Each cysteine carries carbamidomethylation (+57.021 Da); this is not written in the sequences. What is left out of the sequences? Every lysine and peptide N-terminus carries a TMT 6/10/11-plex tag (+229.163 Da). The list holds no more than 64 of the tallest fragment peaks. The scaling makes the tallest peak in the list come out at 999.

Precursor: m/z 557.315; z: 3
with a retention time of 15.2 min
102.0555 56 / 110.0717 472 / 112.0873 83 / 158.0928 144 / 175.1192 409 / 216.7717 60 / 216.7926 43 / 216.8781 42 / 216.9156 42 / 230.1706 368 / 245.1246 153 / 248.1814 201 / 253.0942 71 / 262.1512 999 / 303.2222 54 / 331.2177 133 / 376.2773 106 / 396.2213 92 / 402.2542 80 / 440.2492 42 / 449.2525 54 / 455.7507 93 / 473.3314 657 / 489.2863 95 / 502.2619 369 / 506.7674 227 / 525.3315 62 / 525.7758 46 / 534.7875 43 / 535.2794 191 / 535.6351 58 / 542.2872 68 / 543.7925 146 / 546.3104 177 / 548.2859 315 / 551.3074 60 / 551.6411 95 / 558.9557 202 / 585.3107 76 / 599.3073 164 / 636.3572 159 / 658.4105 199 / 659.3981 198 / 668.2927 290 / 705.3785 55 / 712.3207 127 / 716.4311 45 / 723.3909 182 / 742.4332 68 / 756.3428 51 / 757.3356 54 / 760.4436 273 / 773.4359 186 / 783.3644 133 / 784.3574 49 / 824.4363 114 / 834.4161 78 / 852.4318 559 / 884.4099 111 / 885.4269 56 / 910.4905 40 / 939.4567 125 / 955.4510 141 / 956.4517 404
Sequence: STQLTHDGQPK - very strong, 98%
PTMs: only the fixed ones | Calculated monoisotopic mass: 1668.9201 Da | Bond coverage: 8 of 10 | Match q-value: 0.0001 | Protein match: BBX high mobility group box domain containing (Bbx, F7FMX8) | Measured neutral mass: 1668.923 Da | Residues the ladder does not order: S1-Q3
Matched peaks: 376.2773: y1, 473.3314: y2, 658.4105: y4, 773.4359: y5, 910.4905: y6, 455.7507: y6 2+, 546.3104: b3, 659.3981: b4, 760.4436: b5, 449.2525: b6 2+, 506.7674: b7 2+, 535.2794: b8 2+, 599.3073: b9 2+, 742.4332: b5-H2O, 440.2492: b6-H2O 2+, 551.3074: precursor-H2O 3+, 551.6411: precursor-NH3 3+, 110.0717: immonium H, 230.1706: whole tag
Probable second peptide in the scan: TASFSESR/2 at m/z 557.29, with 175.1192: y1, 262.1512: y2, 402.2542: b2, 489.2863: b3, 636.3572: b4, 723.3909: b5, 783.3644: y7, 852.4318: b6

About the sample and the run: Derived from Rattus norvegicus. The sample: material: adenohypophysis; multiplexed conditions: negative control and GnRH (gonadorelin) treated. Digestion of the proteins employed trypsin. Instrument: Q Exactive HF, HCD.